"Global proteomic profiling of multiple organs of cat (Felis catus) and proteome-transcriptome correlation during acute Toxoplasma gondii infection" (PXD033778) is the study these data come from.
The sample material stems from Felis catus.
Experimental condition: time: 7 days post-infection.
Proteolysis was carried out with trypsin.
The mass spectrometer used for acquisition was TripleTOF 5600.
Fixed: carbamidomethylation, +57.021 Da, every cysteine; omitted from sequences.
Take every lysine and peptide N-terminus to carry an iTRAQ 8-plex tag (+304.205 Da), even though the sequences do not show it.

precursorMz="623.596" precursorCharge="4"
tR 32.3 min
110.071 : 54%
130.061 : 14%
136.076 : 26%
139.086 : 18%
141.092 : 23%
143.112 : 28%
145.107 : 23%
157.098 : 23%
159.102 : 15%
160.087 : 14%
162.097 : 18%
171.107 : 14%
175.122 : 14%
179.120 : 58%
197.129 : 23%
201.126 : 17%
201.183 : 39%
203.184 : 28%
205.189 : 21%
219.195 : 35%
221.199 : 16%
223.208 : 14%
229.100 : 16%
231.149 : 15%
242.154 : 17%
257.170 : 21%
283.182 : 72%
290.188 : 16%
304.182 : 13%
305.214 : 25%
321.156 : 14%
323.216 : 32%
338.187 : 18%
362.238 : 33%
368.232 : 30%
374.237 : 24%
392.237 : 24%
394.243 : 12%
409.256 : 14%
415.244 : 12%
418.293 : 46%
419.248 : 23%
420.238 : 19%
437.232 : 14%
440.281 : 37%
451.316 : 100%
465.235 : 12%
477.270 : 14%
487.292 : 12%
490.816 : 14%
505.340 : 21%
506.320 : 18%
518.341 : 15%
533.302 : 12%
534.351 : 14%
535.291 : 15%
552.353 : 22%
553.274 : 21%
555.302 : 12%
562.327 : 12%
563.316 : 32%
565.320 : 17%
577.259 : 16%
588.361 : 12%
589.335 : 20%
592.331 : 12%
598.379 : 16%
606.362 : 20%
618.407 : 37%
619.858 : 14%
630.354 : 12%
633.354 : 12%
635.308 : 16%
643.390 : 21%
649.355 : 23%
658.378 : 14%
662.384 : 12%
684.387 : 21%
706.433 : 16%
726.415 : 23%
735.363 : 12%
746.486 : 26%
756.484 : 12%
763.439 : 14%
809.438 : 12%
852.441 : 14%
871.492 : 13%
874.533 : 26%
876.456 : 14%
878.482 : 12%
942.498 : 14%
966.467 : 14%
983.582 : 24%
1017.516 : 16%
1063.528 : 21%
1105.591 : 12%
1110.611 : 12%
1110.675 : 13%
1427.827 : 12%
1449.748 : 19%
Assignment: SLIQQHNLETLENDTK
Estimated confidence: high
PTMs: only the fixed ones
Elemental formula: C93[13C]14H179N29[15N]2O36
Explained intensity: 18%
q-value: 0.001
Protein's organism: Felis catus
Order not shown by the fragments: S1-I3, H6-N7, T10-T15
Peak labels: 451.316 (y1) | 110.071 (imm H) | 618.407 (b3) | 563.316 (b7^2) | 874.533 (b5) | 746.486 (b4) | 305.214 (cleaved tag) | 684.387 (b9^2) | 619.858 (b8^2) | 534.351 (y2-H2O) | 763.439 (y4-H2O) | 809.438 (y11^2)